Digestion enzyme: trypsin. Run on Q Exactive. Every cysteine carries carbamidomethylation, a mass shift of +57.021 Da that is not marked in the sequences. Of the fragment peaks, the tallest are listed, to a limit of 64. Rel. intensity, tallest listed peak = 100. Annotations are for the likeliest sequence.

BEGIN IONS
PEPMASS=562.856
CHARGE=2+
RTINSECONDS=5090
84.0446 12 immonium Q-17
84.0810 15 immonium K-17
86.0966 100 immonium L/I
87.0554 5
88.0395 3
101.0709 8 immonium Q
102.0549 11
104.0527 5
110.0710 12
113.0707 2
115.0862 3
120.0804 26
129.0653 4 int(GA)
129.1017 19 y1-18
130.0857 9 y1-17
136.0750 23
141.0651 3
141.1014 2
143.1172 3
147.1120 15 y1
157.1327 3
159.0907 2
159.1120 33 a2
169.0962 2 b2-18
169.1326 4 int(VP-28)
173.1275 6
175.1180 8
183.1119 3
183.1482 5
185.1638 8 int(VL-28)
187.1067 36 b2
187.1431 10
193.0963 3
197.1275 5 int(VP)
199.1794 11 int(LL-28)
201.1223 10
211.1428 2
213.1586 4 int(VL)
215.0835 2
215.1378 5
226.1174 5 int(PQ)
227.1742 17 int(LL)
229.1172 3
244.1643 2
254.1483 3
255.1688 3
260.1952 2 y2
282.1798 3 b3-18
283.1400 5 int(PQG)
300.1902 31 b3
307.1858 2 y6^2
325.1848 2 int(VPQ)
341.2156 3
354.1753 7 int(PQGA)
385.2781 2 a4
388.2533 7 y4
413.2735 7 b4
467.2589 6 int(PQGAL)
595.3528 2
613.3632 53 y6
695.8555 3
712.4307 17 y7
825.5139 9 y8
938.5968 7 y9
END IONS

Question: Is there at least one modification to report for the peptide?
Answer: None to report.

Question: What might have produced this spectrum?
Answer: SVLLVPQGALK
Certainty: 0.99
Next best: none